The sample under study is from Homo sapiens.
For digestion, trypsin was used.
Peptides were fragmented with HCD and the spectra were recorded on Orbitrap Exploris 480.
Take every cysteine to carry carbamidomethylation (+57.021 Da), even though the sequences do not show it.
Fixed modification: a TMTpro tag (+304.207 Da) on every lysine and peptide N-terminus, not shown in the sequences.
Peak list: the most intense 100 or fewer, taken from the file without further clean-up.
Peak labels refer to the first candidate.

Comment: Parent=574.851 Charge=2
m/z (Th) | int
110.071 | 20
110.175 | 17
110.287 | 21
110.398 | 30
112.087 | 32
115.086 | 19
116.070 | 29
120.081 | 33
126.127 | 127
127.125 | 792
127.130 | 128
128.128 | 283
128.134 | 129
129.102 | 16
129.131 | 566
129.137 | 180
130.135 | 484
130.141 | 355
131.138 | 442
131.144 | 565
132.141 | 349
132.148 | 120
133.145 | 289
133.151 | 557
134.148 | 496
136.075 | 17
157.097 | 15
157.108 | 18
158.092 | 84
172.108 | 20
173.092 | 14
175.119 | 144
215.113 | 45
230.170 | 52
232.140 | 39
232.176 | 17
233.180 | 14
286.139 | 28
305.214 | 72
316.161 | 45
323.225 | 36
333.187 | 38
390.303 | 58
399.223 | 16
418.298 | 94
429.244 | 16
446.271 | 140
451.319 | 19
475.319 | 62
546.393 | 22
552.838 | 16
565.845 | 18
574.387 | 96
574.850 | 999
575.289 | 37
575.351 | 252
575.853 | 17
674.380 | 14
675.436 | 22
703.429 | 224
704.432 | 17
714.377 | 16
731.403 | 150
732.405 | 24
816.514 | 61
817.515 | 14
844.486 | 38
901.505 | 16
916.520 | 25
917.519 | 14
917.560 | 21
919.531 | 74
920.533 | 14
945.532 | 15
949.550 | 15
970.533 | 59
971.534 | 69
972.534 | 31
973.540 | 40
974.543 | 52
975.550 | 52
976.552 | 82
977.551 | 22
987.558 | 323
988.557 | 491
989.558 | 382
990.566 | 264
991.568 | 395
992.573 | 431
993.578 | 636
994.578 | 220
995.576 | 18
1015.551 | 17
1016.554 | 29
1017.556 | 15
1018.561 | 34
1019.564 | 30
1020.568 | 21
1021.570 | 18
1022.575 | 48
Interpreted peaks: 175.12 = y_1, 232.14 = y_2, 333.19 = y_3, 446.27 = y_4, 674.38 = y_6, 731.40 = y_7, 418.30 = b_1, 475.32 = b_2, 703.43 = b_4, 816.51 = b_5, 917.56 = b_6, 157.11 = y_1-H2O, 158.09 = y_1-NH3, 215.11 = y_2-NH3, 316.16 = y_3-NH3, 429.24 = y_4-NH3, 714.38 = y_7-NH3, 390.30 = a_1, 546.39 = a_3, 675.44 = a_4, 565.85 = precursor-H2O^2, 574.85 = precursor^2, 286.14 = int. GVE, 399.22 = int. GVEL, 112.09 = imm(R-NH3), 305.21 = whole tag, 126.13 = reporter, 127.13 = reporter, 127.13 = reporter, 128.13 = reporter, 128.13 = reporter, 129.13 = reporter, 129.14 = reporter, 130.14 = reporter, 130.14 = reporter, 131.14 = reporter, 131.14 = reporter, 132.14 = reporter, 132.15 = reporter, 133.15 = reporter, 133.15 = reporter, 134.15 = reporter, 575.35 = precursor^2 M+1, 575.85 = precursor^2 M+2, 704.43 = b_4 M+1, 732.41 = y_7 M+1, 817.52 = b_5 M+1
What it could be:
1. IGVELTGR	high, 98%
PTMs: only the fixed ones
Elemental formula: C44[13C]7H90N12[15N]2O15
Monoisotopic mass: 1147.6886 Da
Matched intensity: 66%
Bond coverage: 6 of 7
From protein: Apolipoprotein B-100 (APOB, P04114)